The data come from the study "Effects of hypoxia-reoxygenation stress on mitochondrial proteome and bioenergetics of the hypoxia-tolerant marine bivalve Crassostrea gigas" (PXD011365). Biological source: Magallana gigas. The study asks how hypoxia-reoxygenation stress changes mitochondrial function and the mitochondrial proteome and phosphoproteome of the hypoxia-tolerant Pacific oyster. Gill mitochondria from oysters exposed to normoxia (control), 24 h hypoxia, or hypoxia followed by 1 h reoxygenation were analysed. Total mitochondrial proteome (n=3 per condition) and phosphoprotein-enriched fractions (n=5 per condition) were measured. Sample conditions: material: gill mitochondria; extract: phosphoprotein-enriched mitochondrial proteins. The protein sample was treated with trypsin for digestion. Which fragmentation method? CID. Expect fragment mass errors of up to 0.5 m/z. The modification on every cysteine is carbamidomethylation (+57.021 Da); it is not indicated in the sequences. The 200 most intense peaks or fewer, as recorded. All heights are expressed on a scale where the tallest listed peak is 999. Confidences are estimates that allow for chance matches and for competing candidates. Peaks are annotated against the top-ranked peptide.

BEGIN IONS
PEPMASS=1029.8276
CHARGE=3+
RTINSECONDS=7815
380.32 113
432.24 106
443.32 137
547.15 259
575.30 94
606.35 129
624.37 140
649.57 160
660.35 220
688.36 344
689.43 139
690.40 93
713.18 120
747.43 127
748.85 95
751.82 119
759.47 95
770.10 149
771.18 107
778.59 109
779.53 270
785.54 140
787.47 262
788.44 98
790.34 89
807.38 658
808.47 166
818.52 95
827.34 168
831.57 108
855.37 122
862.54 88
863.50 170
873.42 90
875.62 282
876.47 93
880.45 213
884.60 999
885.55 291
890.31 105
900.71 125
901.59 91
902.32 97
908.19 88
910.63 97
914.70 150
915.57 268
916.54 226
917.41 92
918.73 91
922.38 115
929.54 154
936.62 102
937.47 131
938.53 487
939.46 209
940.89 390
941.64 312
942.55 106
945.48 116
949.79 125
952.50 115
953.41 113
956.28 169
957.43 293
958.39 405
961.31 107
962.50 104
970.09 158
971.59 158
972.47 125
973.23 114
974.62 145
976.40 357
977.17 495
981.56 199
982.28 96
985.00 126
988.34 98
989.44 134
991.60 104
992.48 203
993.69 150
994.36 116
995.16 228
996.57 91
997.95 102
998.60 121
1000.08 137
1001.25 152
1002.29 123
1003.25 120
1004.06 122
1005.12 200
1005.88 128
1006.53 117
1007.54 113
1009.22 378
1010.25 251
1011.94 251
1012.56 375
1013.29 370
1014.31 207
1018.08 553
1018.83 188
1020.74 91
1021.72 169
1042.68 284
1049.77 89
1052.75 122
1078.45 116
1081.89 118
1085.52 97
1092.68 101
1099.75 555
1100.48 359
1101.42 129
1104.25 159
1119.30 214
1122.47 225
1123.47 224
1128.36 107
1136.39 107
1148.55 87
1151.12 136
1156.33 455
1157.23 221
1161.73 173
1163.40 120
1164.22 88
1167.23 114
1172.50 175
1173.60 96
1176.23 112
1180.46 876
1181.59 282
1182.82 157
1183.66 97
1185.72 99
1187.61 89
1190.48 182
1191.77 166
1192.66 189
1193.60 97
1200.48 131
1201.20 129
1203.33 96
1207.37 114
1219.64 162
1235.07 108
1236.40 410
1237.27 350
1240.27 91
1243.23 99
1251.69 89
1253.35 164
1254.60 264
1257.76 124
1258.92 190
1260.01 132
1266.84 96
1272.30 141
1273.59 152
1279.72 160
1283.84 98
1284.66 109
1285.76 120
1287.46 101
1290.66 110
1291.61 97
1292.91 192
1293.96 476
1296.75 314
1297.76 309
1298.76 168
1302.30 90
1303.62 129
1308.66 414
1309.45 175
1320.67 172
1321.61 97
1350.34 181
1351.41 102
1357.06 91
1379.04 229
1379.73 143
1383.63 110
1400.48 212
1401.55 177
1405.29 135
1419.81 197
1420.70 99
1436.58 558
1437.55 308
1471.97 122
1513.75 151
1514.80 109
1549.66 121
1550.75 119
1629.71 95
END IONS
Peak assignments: no assignments
Likeliest peptide: no reliable match
Neutral mass: 3086.461 Da